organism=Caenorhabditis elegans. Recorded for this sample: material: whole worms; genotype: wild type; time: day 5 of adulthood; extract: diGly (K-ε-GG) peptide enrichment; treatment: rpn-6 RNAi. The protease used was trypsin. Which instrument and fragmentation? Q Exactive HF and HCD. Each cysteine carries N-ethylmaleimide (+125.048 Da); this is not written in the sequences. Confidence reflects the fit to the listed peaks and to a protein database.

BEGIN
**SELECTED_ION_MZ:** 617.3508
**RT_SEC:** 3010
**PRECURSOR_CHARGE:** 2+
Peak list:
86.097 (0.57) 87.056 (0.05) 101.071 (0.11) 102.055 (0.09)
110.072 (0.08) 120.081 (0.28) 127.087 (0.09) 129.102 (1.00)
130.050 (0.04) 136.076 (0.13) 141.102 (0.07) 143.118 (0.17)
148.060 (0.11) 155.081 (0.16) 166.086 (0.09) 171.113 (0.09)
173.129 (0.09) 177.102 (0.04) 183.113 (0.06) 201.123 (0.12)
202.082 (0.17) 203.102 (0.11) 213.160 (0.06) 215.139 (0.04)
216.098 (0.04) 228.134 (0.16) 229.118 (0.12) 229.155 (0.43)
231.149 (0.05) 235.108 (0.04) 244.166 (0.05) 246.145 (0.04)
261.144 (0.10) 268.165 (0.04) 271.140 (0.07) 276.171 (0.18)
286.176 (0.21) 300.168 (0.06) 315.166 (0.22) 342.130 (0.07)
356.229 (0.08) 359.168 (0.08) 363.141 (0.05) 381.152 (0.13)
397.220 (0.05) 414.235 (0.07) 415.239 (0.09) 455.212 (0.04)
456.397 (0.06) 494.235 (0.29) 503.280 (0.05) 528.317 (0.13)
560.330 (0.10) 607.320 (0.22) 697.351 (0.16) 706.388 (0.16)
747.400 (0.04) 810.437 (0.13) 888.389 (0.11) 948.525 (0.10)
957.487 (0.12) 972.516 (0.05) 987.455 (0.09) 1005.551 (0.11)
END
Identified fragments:
86.10 → imm(L/I)
229.16 → y2
494.24 → b4
607.32 → b5
286.18 → y3
706.39 → b6
381.15 → b3
528.32 → y4
1005.55 → b8
948.53 → b7
560.33 → y9 2+
102.06 → imm(E)
110.07 → imm(H)
503.28 → b8 2+
363.14 → b3-H2O
397.22 → internal K[GG]GP
87.06 → a1
216.10 → a2
268.17 → y3-H2O
Peptide: NEHLIVK[GG]GPI - 99%
Modifications: a diglycine remnant of ubiquitin on K7; Chemical formula: C55H92N16O16; Theoretical neutral mass: 1232.6877 Da; Bonds covered: 7 of 9; Species: Caenorhabditis elegans; Neutral mass: 1232.687 Da; Cleavage: one end was not made by the enzyme; Stretches of unproven order: E2-H3, P9-I10